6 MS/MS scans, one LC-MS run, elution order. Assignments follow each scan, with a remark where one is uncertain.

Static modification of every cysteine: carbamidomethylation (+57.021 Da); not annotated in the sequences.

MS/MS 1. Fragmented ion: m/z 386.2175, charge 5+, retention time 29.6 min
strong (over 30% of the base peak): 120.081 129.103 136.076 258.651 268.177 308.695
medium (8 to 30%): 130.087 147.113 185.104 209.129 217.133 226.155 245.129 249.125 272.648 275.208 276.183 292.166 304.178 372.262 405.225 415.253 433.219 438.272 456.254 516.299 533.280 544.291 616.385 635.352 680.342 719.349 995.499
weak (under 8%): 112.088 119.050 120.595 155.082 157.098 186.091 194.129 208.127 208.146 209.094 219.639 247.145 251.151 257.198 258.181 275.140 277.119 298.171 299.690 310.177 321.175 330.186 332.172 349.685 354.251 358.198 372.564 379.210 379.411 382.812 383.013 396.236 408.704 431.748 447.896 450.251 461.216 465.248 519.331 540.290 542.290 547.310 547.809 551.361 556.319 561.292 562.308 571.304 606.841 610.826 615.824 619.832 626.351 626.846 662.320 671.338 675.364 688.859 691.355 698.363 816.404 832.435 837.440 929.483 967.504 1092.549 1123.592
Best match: KRFEPGTQRFELYKK (99%)
Modifications: none | Intensity explained: 57% | Bonds covered: 8 of 14 | Protein match: MOB kinase activator 3C (MOB3C, Q70IA8) | Measured neutral mass: 1926.051 Da | Order taken from the database: K1-E4, Q8-E11
Marked peaks:
147.113: y1
275.208: y2
438.272: y3
219.639: y3^2
551.361: y4
276.183: y4^2
556.319: y8^2
606.841: y9^2
635.352: y10^2
456.254: y11^3
358.198: b6^2
688.859: b11^2
129.103: y1-18
130.087: y1-17
257.198: y2-18
258.181: y2-17
547.310: y8-18^2
547.809: y8-17^2
626.351: y10-18^2
626.846: y10-17^2
675.364: y11-17^2
268.177: b2-17
208.127: b3-17^2
544.291: b4-17
272.648: b4-17^2
321.175: b5-17^2
698.363: b6-17
349.685: b6-17^2
542.290: b9-17^2
615.824: b10-17^2
680.342: b11-17^2
382.812: parent-17^5
155.082: internal PG
249.125: internal FE-28
277.119: internal FE
292.166: internal YK
304.178: internal RF
433.219: internal RFE
540.290: internal PGTQR
112.088: imm. R-17
120.081: imm. F
136.076: imm. Y
383.013: parent-17^5 M+1

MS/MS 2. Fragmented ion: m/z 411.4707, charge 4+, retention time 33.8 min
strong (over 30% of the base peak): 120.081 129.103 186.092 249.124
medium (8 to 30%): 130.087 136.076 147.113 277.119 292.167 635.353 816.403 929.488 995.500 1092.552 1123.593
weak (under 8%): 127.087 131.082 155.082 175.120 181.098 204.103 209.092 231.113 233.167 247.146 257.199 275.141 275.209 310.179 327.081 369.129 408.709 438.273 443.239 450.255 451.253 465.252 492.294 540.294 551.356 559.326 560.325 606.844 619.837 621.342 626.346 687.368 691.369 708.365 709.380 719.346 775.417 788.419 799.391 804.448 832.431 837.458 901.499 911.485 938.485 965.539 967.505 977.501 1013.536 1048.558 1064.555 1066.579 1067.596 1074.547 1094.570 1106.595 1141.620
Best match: FEPGTQRFELYKK (99%)
Modifications: none | Intensity explained: 66% | Bonds covered: 9 of 12 | Protein match: MOB kinase activator 3C (MOB3C, Q70IA8) | Measured neutral mass: 1641.854 Da | Order taken from the database: F1-E2, T5-Q6, F8-E9
Marked peaks:
147.113: y1
275.209: y2
438.273: y3
551.356: y4
492.294: y7^2
606.844: y9^2
635.353: y10^2
277.119: b2
816.403: b7
408.709: b7^2
129.103: y1-18
130.087: y1-17
257.199: y2-18
626.346: y10-18^2
249.124: a2
127.087: internal PG-28
155.082: internal PG
292.167: internal YK
443.239: internal GTQR
540.294: internal PGTQR
120.081: imm. F
136.076: imm. Y

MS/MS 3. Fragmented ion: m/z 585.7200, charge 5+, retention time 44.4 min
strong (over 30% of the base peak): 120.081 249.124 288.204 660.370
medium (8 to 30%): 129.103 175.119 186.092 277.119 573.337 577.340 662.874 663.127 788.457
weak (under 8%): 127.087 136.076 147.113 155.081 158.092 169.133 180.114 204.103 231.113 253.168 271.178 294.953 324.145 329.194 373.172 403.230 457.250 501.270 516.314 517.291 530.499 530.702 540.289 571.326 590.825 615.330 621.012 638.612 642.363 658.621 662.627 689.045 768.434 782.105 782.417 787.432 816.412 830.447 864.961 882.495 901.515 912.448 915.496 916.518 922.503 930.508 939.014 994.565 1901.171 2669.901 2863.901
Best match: (ac)-FEPGTQRFELYKKAQASLKSGLDLR (75%); alternatively FEPGTQRFELYK(ac)KAQASLKSGLDLR (5%); alternatively FEPGTQRFELYKK(ac)AQASLKSGLDLR (5%)
The peaks do not settle the modification site.
Protein match: MOB kinase activator 3C (MOB3C, Q70IA8) | Measured neutral mass: 2923.564 Da
Marked peaks (top candidate):
175.119: y1
288.204: y2
403.230: y3
516.314: y4
573.337: y5
660.370: y6
788.457: y7
158.092: y1-17
271.178: y2-17
642.363: y6-18
127.087: internal PG-28
155.081: internal PG
249.124: internal FE-28
277.119: internal FE
373.172: internal SGLD
540.289: internal PGTQR
120.081: imm. F
136.076: imm. Y

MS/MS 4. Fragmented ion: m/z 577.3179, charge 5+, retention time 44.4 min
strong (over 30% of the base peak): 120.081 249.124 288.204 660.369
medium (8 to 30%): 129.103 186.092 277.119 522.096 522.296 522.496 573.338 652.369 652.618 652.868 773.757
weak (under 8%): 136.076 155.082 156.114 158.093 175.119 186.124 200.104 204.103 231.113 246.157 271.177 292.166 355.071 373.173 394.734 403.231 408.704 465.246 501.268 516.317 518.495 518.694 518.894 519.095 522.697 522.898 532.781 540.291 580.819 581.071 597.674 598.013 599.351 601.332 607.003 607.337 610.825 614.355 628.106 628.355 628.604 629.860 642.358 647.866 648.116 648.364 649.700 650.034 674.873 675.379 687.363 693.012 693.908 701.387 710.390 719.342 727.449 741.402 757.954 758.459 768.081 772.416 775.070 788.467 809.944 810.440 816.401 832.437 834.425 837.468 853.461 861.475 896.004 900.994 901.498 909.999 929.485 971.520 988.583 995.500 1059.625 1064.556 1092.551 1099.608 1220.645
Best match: FEPGTQRFELYKKAQASLKSGLDLR (99%)
Modifications: none | Intensity explained: 59% | Bonds covered: 14 of 24 | Protein match: MOB kinase activator 3C (MOB3C, Q70IA8) | Measured neutral mass: 2881.553 Da | Order taken from the database: F1-E2, P3-R7, F8-Y11, A14-Q15, S17-L18
Marked peaks:
175.119: y1
288.204: y2
403.231: y3
516.317: y4
573.338: y5
660.369: y6
788.467: y7
394.734: y7^2
988.583: y9
1059.625: y10
629.860: y12^2
693.908: y13^2
757.954: y14^2
522.096: y23^5
277.119: b2
816.401: b7
408.704: b7^2
158.093: y1-17
271.177: y2-17
642.358: y6-18
249.124: a2
155.082: internal PG
200.104: internal AQ
292.166: internal YK
373.173: internal SGLD
540.291: internal PGTQR
687.363: internal PGTQRF
120.081: imm. F
136.076: imm. Y
522.296: y23^5 M+1
522.496: y23^5 M+2
522.697: y23^5 M+3
758.459: y14^2 M+1

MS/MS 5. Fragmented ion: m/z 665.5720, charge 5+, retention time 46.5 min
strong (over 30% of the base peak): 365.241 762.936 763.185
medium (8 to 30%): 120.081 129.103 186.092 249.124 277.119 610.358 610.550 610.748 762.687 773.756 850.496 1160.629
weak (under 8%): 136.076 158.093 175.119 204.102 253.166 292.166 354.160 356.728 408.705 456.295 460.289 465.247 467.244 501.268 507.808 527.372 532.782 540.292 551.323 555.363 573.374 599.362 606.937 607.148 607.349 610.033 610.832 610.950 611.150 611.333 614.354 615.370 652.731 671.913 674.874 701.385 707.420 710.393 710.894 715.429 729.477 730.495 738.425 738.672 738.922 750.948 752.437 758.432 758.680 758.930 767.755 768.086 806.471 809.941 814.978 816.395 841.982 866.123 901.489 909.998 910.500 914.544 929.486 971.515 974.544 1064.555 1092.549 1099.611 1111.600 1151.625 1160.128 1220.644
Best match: FEPGTQRFELYKKAQASLKSGLDLRSVVR (99%)
Modifications: none | Intensity explained: 48% | Bonds covered: 15 of 28 | Protein match: MOB kinase activator 3C (MOB3C, Q70IA8) | Measured neutral mass: 3322.824 Da | Order taken from the database: F1-E2, P3-R7, F8-Y11, G21-D23, L24-R25, S26-V28
Marked peaks:
175.119: y1
460.289: y4
729.477: y6
365.241: y6^2
507.808: y9^2
551.323: y10^2
615.370: y11^2
671.913: y12^2
715.429: y13^2
750.948: y14^2
814.978: y15^2
850.496: y16^2
914.544: y17^2
610.033: y17^3
652.731: y18^3
277.119: b2
816.395: b7
408.705: b7^2
158.093: y1-17
599.362: y5-17
356.728: y6-17^2
806.471: y15-17^2
841.982: y16-17^2
249.124: a2
292.166: internal YK
456.295: internal KKAQ
540.292: internal PGTQR
120.081: imm. F
136.076: imm. Y

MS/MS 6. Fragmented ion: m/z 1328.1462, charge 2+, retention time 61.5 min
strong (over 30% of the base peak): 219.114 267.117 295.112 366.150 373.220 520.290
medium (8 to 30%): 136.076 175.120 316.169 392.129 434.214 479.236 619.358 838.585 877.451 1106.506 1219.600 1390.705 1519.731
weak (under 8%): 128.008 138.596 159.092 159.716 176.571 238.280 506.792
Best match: YMALLMDWIEGLINDEEVFPTR (90%)
Modifications: none | Intensity explained: 77% | Bonds covered: 10 of 21 | Protein match: MOB kinase activator 3C (MOB3C, Q70IA8) | Measured neutral mass: 2654.278 Da | Order taken from the database: Y1-M2, L5-L12, N14-D15, P20-T21
Marked peaks:
175.120: y1
373.220: y3
520.290: y4
619.358: y5
877.451: y7
1106.506: y9
1219.600: y10
295.112: b2
366.150: b3
479.236: b4
267.117: a2
316.169: internal MAL
136.076: imm. Y
159.092: imm. W

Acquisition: Sample species: Homo sapiens. Enzyme: trypsin. Fragment ions were generated by HCD.